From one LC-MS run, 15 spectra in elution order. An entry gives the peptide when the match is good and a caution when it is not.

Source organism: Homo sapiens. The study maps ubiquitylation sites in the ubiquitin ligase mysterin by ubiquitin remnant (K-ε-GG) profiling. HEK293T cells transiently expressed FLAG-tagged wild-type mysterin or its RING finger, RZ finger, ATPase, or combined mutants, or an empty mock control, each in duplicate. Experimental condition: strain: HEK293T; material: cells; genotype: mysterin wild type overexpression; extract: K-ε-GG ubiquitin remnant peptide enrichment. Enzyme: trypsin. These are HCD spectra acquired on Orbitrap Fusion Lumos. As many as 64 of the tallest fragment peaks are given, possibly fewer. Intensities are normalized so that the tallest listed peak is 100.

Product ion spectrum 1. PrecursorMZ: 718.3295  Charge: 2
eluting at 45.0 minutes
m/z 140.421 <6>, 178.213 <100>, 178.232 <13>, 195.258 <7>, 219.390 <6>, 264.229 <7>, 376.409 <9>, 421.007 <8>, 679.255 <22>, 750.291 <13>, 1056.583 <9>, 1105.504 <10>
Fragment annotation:
y5	679.255
y6	750.291
y8	1105.504
Proposed peptide: GC(cam)LLK(gg)APC(cam)C(cam)DK (prob. 90%)
Modified residues: carbamidomethylation on C2, a diglycine remnant of ubiquitin on K5, carbamidomethylation on C8 and carbamidomethylation on C9 | Molecular formula: C57H98N18O19S3 | Protein's organism: Homo sapiens

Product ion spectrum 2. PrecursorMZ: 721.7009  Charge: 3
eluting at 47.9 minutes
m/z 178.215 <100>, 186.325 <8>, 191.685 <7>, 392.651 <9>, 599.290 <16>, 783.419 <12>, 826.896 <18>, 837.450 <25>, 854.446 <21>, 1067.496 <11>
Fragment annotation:
y5	599.290
y7	783.419
y8	854.446
y14^2	826.896
b9	1067.496
Proposed peptide: LLFHPNC(cam)GQK(gg)AAITHEGR (prob. 90%)
Modified residues: carbamidomethylation on C7 and a diglycine remnant of ubiquitin on K10 | Molecular formula: C93H147N31O27S | Protein's organism: Homo sapiens

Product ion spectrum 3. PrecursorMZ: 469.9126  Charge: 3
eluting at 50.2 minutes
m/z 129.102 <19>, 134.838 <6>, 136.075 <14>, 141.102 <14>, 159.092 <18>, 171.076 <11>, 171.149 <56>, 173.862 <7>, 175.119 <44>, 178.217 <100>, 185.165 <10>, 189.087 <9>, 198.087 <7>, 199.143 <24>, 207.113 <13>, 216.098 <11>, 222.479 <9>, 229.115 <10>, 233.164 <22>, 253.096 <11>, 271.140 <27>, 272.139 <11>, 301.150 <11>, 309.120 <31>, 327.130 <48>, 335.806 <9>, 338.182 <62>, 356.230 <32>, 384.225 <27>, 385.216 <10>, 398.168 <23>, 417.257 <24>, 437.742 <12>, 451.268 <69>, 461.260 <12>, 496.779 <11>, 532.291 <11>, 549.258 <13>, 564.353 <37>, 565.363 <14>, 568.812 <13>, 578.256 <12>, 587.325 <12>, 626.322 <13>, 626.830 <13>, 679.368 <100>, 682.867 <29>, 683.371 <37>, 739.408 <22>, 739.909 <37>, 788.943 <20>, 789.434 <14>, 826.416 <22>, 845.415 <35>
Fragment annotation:
y1	175.119
y2	338.182
y3	451.268
y4	564.353
y5	679.368
y6^2	461.260
y7^2	496.779
y8^2	532.291
y9-H2O^2	587.325
b3-H2O	327.130
b4-H2O	398.168
a2	189.087
internal QAA	271.140
internal AAK(gg)	385.216
imm. Y	136.075
Proposed peptide: ESQAAK(gg)DLLYR (prob. 99%)
Modified residues: a diglycine remnant of ubiquitin on K6 | Molecular formula: C60H98N18O21 | Protein's organism: Homo sapiens

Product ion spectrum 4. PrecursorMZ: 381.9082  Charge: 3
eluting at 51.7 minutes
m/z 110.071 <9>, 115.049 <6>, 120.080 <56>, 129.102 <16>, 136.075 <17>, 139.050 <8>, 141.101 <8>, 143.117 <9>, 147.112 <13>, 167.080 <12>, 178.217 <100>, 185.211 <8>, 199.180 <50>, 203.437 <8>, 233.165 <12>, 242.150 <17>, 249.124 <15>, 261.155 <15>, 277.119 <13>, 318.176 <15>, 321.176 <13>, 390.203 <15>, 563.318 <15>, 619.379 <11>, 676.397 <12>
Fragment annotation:
y1	147.112
y3	321.176
y4	563.318
y5	676.397
b2	242.150
y1-H2O	129.102
Proposed peptide: LQLILK(gg)SSK (prob. 90%)
Modified residues: a diglycine remnant of ubiquitin on K6 | Molecular formula: C51H94N14O15 | Protein's organism: Homo sapiens

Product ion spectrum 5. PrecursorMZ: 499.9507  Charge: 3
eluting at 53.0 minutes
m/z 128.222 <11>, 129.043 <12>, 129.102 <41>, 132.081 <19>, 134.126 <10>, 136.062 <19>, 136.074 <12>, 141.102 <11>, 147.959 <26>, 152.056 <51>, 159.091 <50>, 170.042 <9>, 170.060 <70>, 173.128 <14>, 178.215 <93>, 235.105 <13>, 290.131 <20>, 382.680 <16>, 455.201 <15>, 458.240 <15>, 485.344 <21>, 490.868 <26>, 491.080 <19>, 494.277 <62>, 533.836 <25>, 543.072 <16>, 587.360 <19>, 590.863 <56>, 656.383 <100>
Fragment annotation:
y4	587.360
y8^2	533.836
y9^2	590.863
y10^2	656.383
y1-H2O	129.102
a2	290.131
parent-NH3^3	494.277
imm. W	159.091
Proposed peptide: WMNIRPLPTK(gg)K (prob. 80%); else WMNIRPLPTKK(gg) (prob. 10%)
Too few site-determining ions to place the modification firmly.
Protein's organism: Homo sapiens

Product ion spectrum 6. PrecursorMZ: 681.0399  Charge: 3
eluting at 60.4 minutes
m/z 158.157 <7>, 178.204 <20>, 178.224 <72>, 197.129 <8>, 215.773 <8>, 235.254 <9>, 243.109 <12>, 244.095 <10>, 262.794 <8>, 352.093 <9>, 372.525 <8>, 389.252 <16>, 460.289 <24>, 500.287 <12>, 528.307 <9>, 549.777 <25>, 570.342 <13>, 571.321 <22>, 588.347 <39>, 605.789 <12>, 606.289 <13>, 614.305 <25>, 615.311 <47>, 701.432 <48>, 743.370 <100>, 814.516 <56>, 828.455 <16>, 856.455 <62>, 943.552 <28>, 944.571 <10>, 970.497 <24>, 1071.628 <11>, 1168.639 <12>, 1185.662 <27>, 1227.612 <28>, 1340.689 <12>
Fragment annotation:
y2	389.252
y3	460.289
y4	588.347
y5	701.432
y6	814.516
y7	943.552
y8	1071.628
y9	1185.662
b4	500.287
b5	615.311
b6	743.370
b7	856.455
b8	970.497
b9^2	549.777
b10^2	614.305
b11	1340.689
y4-NH3	571.321
y9-NH3	1168.639
b10-NH3^2	605.789
a7	828.455
internal NQ	243.109
internal DQ	244.095
b10-NH3^2 isotope	606.289
Proposed peptide: RETLDQINQELIQAK(gg)K (prob. 95%)
Modified residues: a diglycine remnant of ubiquitin on K15 | Molecular formula: C86H149N27O30 | Protein's organism: Homo sapiens

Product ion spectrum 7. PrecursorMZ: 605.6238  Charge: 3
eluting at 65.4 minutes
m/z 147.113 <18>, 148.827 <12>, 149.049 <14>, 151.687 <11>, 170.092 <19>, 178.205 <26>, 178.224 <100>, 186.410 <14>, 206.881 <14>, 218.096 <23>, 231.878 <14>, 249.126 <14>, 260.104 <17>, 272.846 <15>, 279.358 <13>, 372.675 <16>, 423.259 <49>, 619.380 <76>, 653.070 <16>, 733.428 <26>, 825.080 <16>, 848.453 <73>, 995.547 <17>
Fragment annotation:
y1	147.113
y3	423.259
y5	619.380
y6	733.428
y7	848.453
a2	218.096
Proposed peptide: NMK(gg)SMNFDNPVYLK (prob. 90%)
Modified residues: a diglycine remnant of ubiquitin on K3 | Molecular formula: C79H123N21O24S2 | Protein's organism: Homo sapiens

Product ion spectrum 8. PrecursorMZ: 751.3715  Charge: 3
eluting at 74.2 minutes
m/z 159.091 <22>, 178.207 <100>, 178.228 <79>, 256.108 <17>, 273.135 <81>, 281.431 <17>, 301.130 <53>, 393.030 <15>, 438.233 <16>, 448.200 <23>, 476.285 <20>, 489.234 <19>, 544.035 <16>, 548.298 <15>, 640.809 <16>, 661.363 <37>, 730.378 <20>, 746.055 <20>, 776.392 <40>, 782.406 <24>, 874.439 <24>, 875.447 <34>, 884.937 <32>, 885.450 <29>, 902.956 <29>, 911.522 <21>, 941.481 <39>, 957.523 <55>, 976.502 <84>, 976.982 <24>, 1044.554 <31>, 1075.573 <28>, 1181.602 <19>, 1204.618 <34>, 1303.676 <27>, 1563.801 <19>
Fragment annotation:
y3	476.285
y5	661.363
y6	776.392
y7	875.447
y7^2	438.233
y8	976.502
y9	1075.573
y10	1204.618
y11	1303.676
y13	1563.801
y13^2	782.406
y15^2	874.439
y16^2	902.956
b2	301.130
b3	448.200
a2	273.135
internal PYVE	489.234
imm. W	159.091
Proposed peptide: NWFGPSPYVEVTVDGQSK(gg)K (prob. 98%)
Modified residues: a diglycine remnant of ubiquitin on K18 | Molecular formula: C102H150N26O32 | Protein's organism: Homo sapiens

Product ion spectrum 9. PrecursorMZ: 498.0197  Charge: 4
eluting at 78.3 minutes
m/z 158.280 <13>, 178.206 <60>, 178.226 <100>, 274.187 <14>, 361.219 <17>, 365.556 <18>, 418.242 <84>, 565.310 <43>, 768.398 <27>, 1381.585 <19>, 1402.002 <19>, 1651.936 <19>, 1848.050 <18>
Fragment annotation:
y2	274.187
y3	361.219
y4	418.242
y5	565.310
b6	768.398
Proposed peptide: FEHQLIK(gg)LSDVFGSVR (prob. 90%)
Modified residues: a diglycine remnant of ubiquitin on K7 | Molecular formula: C90H141N25O26 | Protein's organism: Homo sapiens

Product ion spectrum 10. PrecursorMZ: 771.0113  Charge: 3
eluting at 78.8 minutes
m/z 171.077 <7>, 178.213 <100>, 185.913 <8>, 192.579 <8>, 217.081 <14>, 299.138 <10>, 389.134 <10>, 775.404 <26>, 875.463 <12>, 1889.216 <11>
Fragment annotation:
y6	775.404
b2	217.081
b4	389.134
Proposed peptide: TDGDYYTLDDMFVSK(gg)AAER (prob. 60%)

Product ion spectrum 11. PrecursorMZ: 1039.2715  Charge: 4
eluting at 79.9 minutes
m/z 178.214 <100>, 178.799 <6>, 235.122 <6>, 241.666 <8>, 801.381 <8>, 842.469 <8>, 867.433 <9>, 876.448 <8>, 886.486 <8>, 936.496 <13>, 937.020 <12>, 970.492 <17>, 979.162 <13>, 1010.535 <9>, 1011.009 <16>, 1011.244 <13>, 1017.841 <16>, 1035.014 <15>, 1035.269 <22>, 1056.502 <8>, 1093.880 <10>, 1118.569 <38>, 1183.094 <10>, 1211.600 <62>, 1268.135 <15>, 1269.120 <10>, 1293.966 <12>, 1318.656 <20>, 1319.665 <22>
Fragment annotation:
y16^2	842.469
y18^2	936.496
y21^2	1118.569
y22^2	1183.094
y23^2	1211.600
y24^2	1268.135
y25^2	1318.656
y27^3	979.162
b7	876.448
b13-H2O^2	801.381
parent-NH3^4	1035.014
parent-NH3^4 isotope	1035.269
Proposed peptide: LYKDDQLLDDGK(gg)TLGEC(cam)GFTSQTARPQAPATVGLAFR (prob. 75%); else LYK(gg)DDQLLDDGKTLGEC(cam)GFTSQTARPQAPATVGLAFR (prob. 15%)
Too few site-determining ions to place the modification firmly.
Protein's organism: Homo sapiens

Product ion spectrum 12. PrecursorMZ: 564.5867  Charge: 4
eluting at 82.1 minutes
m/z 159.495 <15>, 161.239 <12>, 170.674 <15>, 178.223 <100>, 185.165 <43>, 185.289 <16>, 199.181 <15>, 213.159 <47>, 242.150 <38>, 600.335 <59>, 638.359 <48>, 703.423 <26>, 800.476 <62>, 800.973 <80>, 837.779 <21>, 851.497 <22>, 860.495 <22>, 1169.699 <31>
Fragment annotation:
y9	1169.699
y11^2	703.423
y13^2	800.476
b2	213.159
a2	185.165
y13^2 isotope	800.973
Proposed peptide: VLLQTTPPHVIGQLDK(gg)LIR (prob. 60%)

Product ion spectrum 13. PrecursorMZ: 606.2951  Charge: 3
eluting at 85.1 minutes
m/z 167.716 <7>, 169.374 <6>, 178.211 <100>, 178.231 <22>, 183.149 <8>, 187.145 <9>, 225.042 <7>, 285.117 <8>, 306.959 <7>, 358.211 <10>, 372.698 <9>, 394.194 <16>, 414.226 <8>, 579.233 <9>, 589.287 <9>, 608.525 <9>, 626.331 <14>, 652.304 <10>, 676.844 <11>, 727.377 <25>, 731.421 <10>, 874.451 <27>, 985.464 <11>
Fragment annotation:
y5	626.331
y6	727.377
y7	874.451
b4	652.304
y8-NH3	985.464
Proposed peptide: FK(gg)DFYQFTFNFAK (prob. 90%)
Modified residues: a diglycine remnant of ubiquitin on K2 | Molecular formula: C90H117N19O22 | Protein's organism: Homo sapiens

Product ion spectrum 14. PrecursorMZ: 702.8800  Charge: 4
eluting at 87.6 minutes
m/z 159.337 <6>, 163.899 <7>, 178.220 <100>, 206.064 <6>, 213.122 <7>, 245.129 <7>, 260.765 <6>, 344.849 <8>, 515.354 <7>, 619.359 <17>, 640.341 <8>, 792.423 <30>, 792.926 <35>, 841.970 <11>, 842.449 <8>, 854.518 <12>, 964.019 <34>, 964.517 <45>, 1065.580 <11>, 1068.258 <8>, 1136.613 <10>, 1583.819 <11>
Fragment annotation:
y5	619.359
y9	1065.580
y10	1136.613
y14	1583.819
y14^2	792.423
y15^2	841.970
y17^2	964.019
b6	640.341
y14^2 isotope	792.926
y17^2 isotope	964.517
Proposed peptide: QLNVNAK(gg)PFVPNVHAAEFVPSFLR (prob. 90%)
Modified residues: a diglycine remnant of ubiquitin on K7 | Molecular formula: C130H198N36O34

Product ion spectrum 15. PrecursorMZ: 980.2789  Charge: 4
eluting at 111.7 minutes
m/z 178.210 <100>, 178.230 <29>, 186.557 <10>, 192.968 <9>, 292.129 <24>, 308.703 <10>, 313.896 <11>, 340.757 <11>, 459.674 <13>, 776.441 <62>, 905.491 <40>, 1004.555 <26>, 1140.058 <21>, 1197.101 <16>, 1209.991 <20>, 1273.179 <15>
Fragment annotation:
y8	776.441
y9	905.491
y10	1004.555
b2	292.129
Proposed peptide: YQPFK(gg)PLSIGGIIILKDTSEDIEELVEPVAAHGPK (prob. 35%); else YQPFKPLSIGGIIILK(gg)DTSEDIEELVEPVAAHGPK (prob. 20%)
Too few site-determining ions to place the modification firmly.